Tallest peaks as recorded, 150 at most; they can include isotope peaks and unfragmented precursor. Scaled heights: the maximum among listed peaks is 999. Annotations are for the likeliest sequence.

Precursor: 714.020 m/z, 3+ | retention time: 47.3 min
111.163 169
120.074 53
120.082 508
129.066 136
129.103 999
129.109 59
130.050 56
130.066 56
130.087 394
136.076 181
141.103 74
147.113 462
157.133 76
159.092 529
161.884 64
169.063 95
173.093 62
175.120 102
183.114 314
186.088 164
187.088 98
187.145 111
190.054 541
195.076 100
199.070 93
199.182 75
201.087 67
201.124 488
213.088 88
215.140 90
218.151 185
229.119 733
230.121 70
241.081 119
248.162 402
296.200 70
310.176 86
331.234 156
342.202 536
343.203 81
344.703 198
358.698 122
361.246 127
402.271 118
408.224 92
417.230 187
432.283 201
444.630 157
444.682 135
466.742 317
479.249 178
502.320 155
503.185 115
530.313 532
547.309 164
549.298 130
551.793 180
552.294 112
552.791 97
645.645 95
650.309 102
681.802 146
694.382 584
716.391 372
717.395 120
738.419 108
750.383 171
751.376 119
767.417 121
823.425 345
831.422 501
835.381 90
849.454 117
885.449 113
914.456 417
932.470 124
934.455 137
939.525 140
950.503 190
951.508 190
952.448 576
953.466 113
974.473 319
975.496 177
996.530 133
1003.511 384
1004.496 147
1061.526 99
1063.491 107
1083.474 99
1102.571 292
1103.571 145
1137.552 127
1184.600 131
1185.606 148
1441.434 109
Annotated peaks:
147.113: y1
248.162: y2
361.246: y3
432.283: y4
547.309: y5
694.382: y6
823.425: y7
1137.552: y10
417.230: b3
530.313: b4
716.391: b5
358.698: b5^2+
831.422: b6
932.470: b7
466.742: b7^2+
1003.511: b8
129.103: y1-H2O
130.087: y1-NH3
934.455: y8-H2O
1063.491: y9-NH3
914.456: b7-H2O
996.530: b9-CH4SO
650.309: b11-H2O^2+
502.320: a4
129.066: internal AG
173.093: internal TA
186.088: internal GQ
187.145: internal IT-CO
215.140: internal IT
120.082: immonium F
159.092: immonium W
717.395: b5 isotope
What it could be:
1) RLM[+15.9949]LWDTAGQEEFDAITK	0.99
Mods: oxidation on M3
Intensity explained: 47%
Organism: Homo sapiens
Observed mass: 2139.038 Da
Order not fixed by the main ion series: R1-M3, G9-E11

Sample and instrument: The sample under study is from Homo sapiens. Spectra were acquired by HCD fragmentation.